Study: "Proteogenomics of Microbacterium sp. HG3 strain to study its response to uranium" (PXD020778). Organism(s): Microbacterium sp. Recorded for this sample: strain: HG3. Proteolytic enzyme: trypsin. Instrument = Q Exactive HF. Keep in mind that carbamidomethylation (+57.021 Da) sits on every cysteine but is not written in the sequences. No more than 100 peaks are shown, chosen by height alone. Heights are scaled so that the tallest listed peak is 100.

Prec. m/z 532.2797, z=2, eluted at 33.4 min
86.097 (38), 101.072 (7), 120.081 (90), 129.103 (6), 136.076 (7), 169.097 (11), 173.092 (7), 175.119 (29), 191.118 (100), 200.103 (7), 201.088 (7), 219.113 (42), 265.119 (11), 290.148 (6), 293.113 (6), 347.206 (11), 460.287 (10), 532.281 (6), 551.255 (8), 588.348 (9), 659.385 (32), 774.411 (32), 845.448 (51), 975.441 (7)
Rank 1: AFADAQLATR
Conf.: secure
Other possibilities: none
Modified residues: none
Formula: C46H74N14O15
Monoisotopic mass: 1062.5458 Da
Mass error: -0.9 ppm
Matched intensity: 88%
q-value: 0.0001
Order not shown by the fragments: A1-F2, A8-T9
Peak identities:
86.097 → Imm-L/I
101.072 → Imm-Q
120.081 → Imm-F
173.092 → internal AT
175.119 → y1
191.118 → a2
200.103 → internal AQ
219.113 → b2
290.148 → b3
347.206 → y3
460.287 → y4
532.281 → parent²⁺
588.348 → y5
659.385 → y6
774.411 → y7
845.448 → y8